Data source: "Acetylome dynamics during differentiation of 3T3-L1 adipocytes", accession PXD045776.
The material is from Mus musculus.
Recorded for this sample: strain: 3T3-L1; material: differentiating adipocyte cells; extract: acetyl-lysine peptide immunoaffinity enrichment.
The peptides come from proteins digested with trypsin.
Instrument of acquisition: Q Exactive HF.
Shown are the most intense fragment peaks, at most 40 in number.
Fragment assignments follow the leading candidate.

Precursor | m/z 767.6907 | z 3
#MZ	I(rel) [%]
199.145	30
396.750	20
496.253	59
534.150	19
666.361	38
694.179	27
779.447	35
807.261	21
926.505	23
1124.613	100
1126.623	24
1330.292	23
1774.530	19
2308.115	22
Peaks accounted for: 496.253 = y4, 534.150 = b4, 666.361 = y5, 694.179 = b5, 779.447 = y6, 807.261 = b6, 926.505 = y7, 1124.613 = y9
Call: DC[+57.0215]EEC[+57.0215]IQLEPTFIK[+42.0106]GYTR
Match probability: 90%
Mods: carbamidomethylation on C2, carbamidomethylation on C5 and acetylation on K14
Formula: C99H153N25O34S2
Calculated monoisotopic mass: 2300.0453 Da
Error: +2.1 ppm
Explained intensity: 70%
Bonds covered: 8 of 17
Neutral mass: 2300.050 Da
Order not fixed by the main ion series: D1-E4, Q7-E9, P10-T11, G15-R18